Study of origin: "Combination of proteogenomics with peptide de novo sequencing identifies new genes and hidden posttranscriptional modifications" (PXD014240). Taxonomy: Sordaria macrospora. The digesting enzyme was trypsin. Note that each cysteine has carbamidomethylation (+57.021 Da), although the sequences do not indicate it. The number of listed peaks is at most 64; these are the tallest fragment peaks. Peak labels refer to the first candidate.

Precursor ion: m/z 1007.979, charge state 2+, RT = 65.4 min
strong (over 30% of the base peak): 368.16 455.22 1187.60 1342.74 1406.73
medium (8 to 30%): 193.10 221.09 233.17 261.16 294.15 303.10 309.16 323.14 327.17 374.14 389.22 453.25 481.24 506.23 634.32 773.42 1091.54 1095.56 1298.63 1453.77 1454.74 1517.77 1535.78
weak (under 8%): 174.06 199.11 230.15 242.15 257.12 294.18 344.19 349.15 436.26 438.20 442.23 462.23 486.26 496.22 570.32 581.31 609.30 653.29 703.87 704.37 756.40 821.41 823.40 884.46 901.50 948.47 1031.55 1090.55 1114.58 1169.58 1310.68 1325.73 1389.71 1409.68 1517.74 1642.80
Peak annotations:
294.18	y(2) +FK
436.26	y(4) +AA
821.41	y(8)
1090.55	y(11) +PTA
1187.60	y(12) +P
174.06	b(1) +(+42.01)-M
303.10	b(2) +E
374.14	b(3) +A
1169.58	y(12)-H2O
1298.63	y(13)-NH3
Best match: (+42.01)-MEAPTQQPPTAGNDVAAFK (strong, 90%)
Elemental formula: C87H135N23O30S; Calculated mass: 2013.9466 Da; From protein: Uncharacterized protein (SMACR_02451, A0A8S8ZND1); Position in protein: 1-19; Organism: Sordaria macrospora; Precursor neutral mass: 2013.943 Da
Probably co-isolated: GYFIQPTIFTNVKPDM(+15.99)K, charge 2, m/z 1008.02; its peaks: b(2) 221.09, y(2) 294.15, b(3) 368.16, b(4) 481.24, y(4) 506.23, b(5) 609.30, y(5) 634.32, y(12) 1406.73